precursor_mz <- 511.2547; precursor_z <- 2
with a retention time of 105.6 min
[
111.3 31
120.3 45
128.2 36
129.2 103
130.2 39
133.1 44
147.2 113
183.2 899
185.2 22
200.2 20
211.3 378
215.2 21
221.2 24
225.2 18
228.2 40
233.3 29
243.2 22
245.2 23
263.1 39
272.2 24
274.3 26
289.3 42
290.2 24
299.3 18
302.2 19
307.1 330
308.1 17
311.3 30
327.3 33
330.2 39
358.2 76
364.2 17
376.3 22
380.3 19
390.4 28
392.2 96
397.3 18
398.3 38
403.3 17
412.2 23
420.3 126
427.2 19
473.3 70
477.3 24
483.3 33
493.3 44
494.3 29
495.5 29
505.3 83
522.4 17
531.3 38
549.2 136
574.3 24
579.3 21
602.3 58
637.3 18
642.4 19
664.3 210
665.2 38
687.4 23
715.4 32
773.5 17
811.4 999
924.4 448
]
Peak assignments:
y6	811.4
a2	183.2
y7	924.4
b2	211.3
y2	307.1
y5	664.3
y4	549.2
y3	420.3
y1	147.2
y1-H2O	129.2
b3	358.2
b4	473.3
b5	602.3
a3	330.2
y5 isotope	665.2
y4-H2O	531.3
b6	715.4
a5	574.3
a6	687.4
Proposed sequence: PLFDELC(cam)K
Assignment confidence: 99%
Alternatives: none close
Mods: carbamidomethylation on C7
Chemical formula: C46H72N10O14S
Monoisotopic mass: 1020.4950 Da
Mass error: -0.2 ppm
Bonds covered: 7 of 7
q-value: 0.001
Neutral mass: 1020.495 Da
Cleavage: one end was not made by the enzyme
Order not fixed by the main ion series: none

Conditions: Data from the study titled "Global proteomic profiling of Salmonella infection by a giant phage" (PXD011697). The proteins were cleaved with trypsin. The data come from Orbitrap Fusion Lumos. Fragment m/z values are accurate only to about 0.5.